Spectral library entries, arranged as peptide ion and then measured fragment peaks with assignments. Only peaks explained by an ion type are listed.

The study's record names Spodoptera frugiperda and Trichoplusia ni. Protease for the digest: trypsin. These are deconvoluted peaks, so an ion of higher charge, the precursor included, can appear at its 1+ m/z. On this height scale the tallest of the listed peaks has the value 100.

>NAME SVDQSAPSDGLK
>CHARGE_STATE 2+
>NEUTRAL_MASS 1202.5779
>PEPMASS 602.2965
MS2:
  159.113[100] <a(2)>
  616.330[56] <y(6)>
  147.113[39] <y(1)>
  129.102[37] <y(1)-H2O>
  187.108[31] <b(2)>
  774.400[25] <y(8)>
  130.086[22] <y(1)-NH3>
  317.218[17] <y(3)>
  687.367[15] <y(7)>
  1017.482[13] <y(10)>
  885.434[9] <y(9)-NH3>
Match confidence: high

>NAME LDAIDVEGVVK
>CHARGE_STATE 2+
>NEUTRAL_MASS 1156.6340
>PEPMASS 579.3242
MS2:
  229.118[100] <b(2)>
  300.155[54] <b(3)>
  745.408[54] <y(7)>
  201.123[38] <a(2)>
  157.134[31] <internal AI-CO>
  402.271[25] <y(4)>
  401.167[24] <internal DVEG>
  929.530[21] <y(9)>
  246.181[20] <y(2)>
  630.382[19] <y(6)>
  858.493[16] <y(8)>
  531.314[16] <y(5)>
  1044.557[15] <y(10)>
  147.113[14] <y(1)>
  129.102[14] <y(1)-H2O>
  286.140[12] <internal VEG>
  215.103[8] <internal DV>
  185.129[8] <internal AI>
  187.071[7] <internal DA>
  187.108[7] <internal DV-CO>
  130.086[7] <y(1)-NH3>
  415.182[6] <internal DAID>
  385.208[6] <internal VEGV>
  344.145[5] <internal DVE>
  345.250[5] <y(3)>
  272.160[4] <a(3)>
  513.303[3] <y(5)-H2O>
  282.144[3] <b(3)-H2O>
  228.171[3] <y(2)-H2O>
  159.077[3] <internal DA-CO>
  385.247[3] <y(4)-NH3>
  399.225[3] <internal AIDV>
  328.186[3] <internal IDV>
  528.267[2] <b(5)>
  457.230[2] <internal IDVE>
Match confidence: high